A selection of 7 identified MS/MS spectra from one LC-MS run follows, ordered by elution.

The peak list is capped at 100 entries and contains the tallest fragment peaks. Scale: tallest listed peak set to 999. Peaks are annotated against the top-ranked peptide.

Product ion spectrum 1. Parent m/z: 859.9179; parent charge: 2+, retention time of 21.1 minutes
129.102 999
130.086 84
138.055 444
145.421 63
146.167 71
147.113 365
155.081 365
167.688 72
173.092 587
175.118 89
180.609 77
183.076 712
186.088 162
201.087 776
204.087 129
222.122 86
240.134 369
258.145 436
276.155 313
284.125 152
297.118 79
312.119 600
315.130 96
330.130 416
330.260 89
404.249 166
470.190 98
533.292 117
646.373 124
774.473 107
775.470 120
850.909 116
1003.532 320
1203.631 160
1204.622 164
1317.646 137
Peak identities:
y1 +K	147.113
y2 +E	276.155
y3 +K	404.249
y4 +E	533.292
y5 +L	646.373
y6 +K	774.473
y8 +ND	1003.532
y10 +AE	1203.631
y11 +N	1317.646
b2 +EA	201.087
b3 +E	330.130
y1-H2O	129.102
y1-NH3	130.086
y2-H2O	258.145
b2-H2O	183.076
b3-H2O	312.119
a2	173.092
precursor-NH3^2	850.909
AN internal	186.088
EAN-H2O internal	297.118
EAN internal	315.130
y6 13C	775.470
Assignment: EAEANAENDKLEKEK with an M+1 precursor
Probability: 0.99

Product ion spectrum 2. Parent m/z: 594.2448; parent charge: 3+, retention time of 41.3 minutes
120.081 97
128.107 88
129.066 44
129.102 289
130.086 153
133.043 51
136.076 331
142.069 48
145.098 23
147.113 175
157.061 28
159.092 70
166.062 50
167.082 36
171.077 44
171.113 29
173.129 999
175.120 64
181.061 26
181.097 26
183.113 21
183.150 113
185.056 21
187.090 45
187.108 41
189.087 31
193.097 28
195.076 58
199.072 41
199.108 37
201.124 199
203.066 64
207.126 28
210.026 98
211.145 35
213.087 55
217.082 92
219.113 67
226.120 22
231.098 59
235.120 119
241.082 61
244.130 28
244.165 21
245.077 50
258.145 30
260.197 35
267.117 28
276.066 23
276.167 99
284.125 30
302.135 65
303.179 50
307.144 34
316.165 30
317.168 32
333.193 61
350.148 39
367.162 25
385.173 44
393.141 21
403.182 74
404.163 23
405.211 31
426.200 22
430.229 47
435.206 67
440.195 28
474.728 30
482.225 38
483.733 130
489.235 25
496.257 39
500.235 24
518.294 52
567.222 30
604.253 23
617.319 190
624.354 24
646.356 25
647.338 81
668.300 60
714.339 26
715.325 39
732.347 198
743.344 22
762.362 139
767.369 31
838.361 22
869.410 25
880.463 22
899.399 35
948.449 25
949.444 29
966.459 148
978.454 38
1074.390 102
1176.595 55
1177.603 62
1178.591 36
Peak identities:
y1 +K	147.113
y2 +W	333.193
y3 +Y	496.257
y4 +K	624.354
y1-H2O	129.102
y1-NH3	130.086
y2-NH3	316.165
b2-H2O	241.082
a2	231.098
imm(C(cam))	133.043
imm(Y)	136.076
imm(W)	159.092
Assignment: EETDEGGYC[Carbamidomethyl]DKYWK with an M+1 precursor
Probability: 0.90

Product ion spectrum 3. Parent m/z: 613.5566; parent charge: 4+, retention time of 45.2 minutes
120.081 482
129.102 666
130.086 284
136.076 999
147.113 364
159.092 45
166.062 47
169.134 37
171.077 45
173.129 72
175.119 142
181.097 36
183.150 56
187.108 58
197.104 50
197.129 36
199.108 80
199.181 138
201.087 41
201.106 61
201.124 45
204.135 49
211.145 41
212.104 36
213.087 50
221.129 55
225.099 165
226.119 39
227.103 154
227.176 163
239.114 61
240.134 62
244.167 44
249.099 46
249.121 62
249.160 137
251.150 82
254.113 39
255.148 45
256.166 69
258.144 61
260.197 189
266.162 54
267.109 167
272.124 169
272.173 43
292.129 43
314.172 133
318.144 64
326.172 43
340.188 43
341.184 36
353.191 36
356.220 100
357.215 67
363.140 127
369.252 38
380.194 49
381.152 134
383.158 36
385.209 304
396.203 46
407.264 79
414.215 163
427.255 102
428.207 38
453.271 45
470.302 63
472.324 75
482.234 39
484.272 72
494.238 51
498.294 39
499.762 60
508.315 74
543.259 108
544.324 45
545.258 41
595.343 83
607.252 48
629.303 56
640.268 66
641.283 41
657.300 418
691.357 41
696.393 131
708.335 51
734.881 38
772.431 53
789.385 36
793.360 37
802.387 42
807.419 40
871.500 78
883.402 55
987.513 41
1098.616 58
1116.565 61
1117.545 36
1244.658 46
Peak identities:
y1 +K	147.113
y2 +L	260.197
y3 +F	407.264
y3^2	204.135
y4 +T	508.315
y5 +S	595.343
y6 +T	696.393
y8 +YQ	987.513
y9 +E	1116.565
y10 +K	1244.658
y11^2 +H	691.357
y12^2 +S	734.881
b3 +YLH	414.215
b4 +E	543.259
b5 +N	657.300
b7 +PE	883.402
y1-H2O	129.102
y1-NH3	130.086
y6-NH3^2	340.188
y7-NH3	807.419
b3-H2O	396.203
b5-NH3	640.268
a2	249.160
a5	629.303
VS internal	187.108
SH-CO internal	197.104
PE-CO internal	199.108
NP internal	212.104
SH internal	225.099
PE internal	227.103
HE-CO internal	239.114
KE-H2O internal	240.134
HE-H2O internal	249.099
LH internal	251.150
KE internal	258.144
HK internal	266.162
HE internal	267.109
YQ internal	292.129
PEV internal	326.172
SHK internal	353.191
HEN-H2O internal	363.140
LHE internal	380.194
HEN internal	381.152
SHKE internal	482.234
LHEN internal	494.238
imm(F)	120.081
imm(Y)	136.076
Assignment: YLHENPEVSHKEYQTSTFLK with an M+1 precursor
Probability: 0.99

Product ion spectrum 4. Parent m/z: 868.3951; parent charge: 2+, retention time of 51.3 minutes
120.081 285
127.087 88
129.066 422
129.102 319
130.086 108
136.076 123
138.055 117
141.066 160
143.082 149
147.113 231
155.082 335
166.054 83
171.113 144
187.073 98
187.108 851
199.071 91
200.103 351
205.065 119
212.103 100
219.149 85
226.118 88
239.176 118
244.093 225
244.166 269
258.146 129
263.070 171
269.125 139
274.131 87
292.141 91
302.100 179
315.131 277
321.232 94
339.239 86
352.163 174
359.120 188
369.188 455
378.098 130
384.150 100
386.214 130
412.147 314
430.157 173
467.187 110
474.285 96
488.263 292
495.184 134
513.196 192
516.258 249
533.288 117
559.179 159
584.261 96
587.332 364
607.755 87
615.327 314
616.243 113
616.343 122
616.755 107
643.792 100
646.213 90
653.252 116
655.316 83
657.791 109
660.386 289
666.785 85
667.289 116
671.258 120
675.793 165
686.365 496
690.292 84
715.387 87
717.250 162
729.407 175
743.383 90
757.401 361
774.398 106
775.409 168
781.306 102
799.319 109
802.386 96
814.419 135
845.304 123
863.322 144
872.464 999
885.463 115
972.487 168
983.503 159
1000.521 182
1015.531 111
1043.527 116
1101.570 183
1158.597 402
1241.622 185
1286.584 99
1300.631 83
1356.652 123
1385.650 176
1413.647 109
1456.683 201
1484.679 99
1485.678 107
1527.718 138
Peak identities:
y2 +AP	187.108
y3 +A	258.146
y6 +RFV	660.386
y7 +D	775.409
y8 +P	872.464
y9 +Q	1000.521
y10 +T	1101.570
y11 +G	1158.597
b2 +AG	129.066
b3 +A	200.103
b4 +D	315.131
b5 +D	430.157
b9	863.322
y7-H2O	757.401
y9-NH3	983.503
y12-CH4SO	1241.622
y13-CH4SO	1356.652
b5-H2O	412.147
b6-CH4SO	513.196
b6-H2O	559.179
b8-H2O	717.250
b9-CH4SO	799.319
b9-H2O	845.304
b14-CH4SO	1413.647
b15-CH4SO	1484.679
GAD internal	244.093
ADD internal	302.100
GADD internal	359.120
PDR internal	369.188
DDM[Oxidation] internal	378.098
RFVA internal	474.285
PDRF internal	516.258
PDRFV internal	615.327
PDRFVA internal	686.365
imm(F)	120.081
b15-CH4SO 13C	1485.678
Assignment: AGADDM[Oxidation]GTQPDRFVAAP with an M+1 precursor
Probability: 0.99

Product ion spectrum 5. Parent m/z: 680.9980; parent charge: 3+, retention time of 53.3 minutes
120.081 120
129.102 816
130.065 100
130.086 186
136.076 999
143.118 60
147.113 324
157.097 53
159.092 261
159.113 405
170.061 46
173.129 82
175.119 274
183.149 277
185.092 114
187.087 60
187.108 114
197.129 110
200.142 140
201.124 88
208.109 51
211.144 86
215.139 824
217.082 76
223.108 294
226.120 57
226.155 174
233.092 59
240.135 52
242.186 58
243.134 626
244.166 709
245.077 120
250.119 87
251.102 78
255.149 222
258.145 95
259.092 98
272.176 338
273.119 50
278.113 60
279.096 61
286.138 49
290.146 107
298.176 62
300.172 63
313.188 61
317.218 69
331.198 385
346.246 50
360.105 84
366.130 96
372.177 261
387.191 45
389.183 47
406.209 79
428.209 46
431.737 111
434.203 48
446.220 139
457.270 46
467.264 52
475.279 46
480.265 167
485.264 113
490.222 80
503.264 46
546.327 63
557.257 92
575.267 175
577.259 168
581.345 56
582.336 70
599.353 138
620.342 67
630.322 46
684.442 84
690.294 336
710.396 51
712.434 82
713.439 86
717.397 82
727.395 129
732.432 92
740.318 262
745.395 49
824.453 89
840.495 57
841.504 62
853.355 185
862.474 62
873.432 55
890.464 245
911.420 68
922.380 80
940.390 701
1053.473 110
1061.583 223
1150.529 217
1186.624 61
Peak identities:
y1 +K	147.113
y2 +P	244.166
y3 +S	331.198
y4 +D	446.220
y5 +E	575.267
y6 +D	690.294
y7 +Y	853.355
y8 +S	940.390
y9 +I	1053.473
y10 +P	1150.529
b2 +LE	243.134
b3 +E	372.177
b4 +I	485.264
b6 +KN	727.395
b7 +Y	890.464
y1-H2O	129.102
y1-NH3	130.086
y2-H2O	226.155
y3-H2O	313.188
y3-H2O^2	157.097
y4-H2O	428.209
y5-H2O	557.257
y8-H2O	922.380
b5-H2O^2	298.176
b7-NH3	873.432
a2	215.139
IS-CO internal	173.129
PI-CO internal	183.149
SP internal	185.092
IS internal	201.124
PI internal	211.144
DE-CO internal	217.082
SY-CO internal	223.108
SY-H2O internal	233.092
IK internal	242.186
DE internal	245.077
NY-CO internal	250.119
SY internal	251.102
EE internal	259.092
NY internal	278.113
YD internal	279.096
DED internal	360.105
SYD internal	366.130
KNY internal	406.209
KNYP internal	503.264
imm(Y)	136.076
Assignment: LEEIKNYPISYDEDSPK with an M+1 precursor
Probability: 0.99

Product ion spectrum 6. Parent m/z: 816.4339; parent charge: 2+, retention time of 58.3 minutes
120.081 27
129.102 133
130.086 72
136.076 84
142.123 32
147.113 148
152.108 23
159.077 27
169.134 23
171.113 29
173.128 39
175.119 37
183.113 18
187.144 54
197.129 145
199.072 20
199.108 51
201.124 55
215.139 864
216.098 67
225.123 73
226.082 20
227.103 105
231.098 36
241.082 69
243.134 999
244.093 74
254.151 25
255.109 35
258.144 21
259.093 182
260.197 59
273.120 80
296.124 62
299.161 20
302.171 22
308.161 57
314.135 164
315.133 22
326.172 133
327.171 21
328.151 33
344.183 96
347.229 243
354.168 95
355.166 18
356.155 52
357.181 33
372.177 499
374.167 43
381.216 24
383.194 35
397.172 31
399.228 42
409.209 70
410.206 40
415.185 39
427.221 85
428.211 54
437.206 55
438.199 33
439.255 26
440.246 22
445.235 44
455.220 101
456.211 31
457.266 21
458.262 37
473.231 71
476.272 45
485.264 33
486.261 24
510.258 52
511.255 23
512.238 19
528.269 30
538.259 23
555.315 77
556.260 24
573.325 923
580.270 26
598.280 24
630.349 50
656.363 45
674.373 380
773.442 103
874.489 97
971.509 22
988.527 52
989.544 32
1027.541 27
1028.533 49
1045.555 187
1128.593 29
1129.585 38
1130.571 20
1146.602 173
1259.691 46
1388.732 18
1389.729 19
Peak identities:
y1 +K	147.113
y2 +L	260.197
y3 +S	347.229
y4 +E	476.272
y5 +P	573.325
y6 +T	674.373
y7 +V	773.442
y8 +T	874.489
y9 +N	988.527
y10 +G	1045.555
y11 +T	1146.602
y12 +L	1259.691
y12^2	630.349
y13 +E	1388.732
b2 +LE	243.134
b3 +E	372.177
b4 +L	485.264
y1-H2O	129.102
y1-NH3	130.086
y4-H2O	458.262
y5-H2O	555.315
y6-H2O	656.363
y9-NH3	971.509
y9-NH3^2	486.261
y10-H2O	1027.541
y10-NH3	1028.533
y11-H2O	1128.593
y11-NH3	1129.585
b2-H2O	225.123
b3-H2O	354.168
a2	215.139
a3	344.183
a4	457.266
TG internal	159.077
TP-CO internal	171.113
TV-CO internal	173.128
TV-H2O internal	183.113
TP internal	199.108
TV internal	201.124
NT internal	216.098
PE internal	227.103
EE-CO internal	231.098
EE-H2O internal	241.082
TGN-H2O internal	255.109
EE internal	259.093
TGN internal	273.120
PES-H2O internal	296.124
TVT internal	302.171
PES internal	314.135
TPE internal	328.151
TGNT internal	374.167
TVTP internal	399.228
TPES internal	415.185
VTPE internal	427.221
y13 13C	1389.729
Assignment: LEELTGNTVTPESLK with an M+1 precursor
Probability: 0.99

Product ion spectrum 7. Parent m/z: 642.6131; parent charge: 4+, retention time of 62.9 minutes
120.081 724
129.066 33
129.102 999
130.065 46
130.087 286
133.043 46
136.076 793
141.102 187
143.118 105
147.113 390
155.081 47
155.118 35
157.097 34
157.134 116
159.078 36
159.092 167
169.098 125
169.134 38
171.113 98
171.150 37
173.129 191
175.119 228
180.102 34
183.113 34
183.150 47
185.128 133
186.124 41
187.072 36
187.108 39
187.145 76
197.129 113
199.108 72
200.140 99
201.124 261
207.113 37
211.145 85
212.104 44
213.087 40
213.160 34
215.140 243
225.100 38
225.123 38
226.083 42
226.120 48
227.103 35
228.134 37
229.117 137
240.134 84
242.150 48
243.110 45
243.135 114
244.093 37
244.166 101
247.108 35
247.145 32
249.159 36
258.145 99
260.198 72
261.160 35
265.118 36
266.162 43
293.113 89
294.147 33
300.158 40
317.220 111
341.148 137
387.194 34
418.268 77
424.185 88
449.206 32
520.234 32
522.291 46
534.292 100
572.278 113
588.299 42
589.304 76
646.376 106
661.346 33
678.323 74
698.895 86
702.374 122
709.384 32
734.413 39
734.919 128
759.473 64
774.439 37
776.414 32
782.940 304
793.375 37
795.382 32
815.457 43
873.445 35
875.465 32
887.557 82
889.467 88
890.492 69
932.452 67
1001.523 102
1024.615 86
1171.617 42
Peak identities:
y1 +K	147.113
y2 +L	260.198
y3 +G	317.220
y4 +T	418.268
y6 +EV	646.376
y8 +KI	887.557
y9 +H	1024.615
y13^2	698.895
y14^2 +A	734.413
y15^2 +P	782.940
y15^3	522.291
b4	534.292
y1-H2O	129.102
y1-NH3	130.087
y4-NH3^2	201.124
PAG internal	226.120
VTG-H2O internal	240.134
AGD internal	244.093
VTG internal	258.145
PAGD internal	341.148
imm(Y)	136.076
y14^2 13C	734.919
Assignment: LKEYIQNLPAGDTVHKIEVTGLK with an M+1 precursor
Probability: 0.95

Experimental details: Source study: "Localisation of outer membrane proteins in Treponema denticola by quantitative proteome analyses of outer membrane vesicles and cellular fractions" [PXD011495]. Sample source (organism): Treponema denticola ATCC 35405. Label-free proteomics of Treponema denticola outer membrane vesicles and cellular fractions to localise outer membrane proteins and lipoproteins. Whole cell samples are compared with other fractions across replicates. Sample conditions: strain: ATCC 35405. Digestion of the proteins employed trypsin. Run on Q Exactive, fragmented with HCD.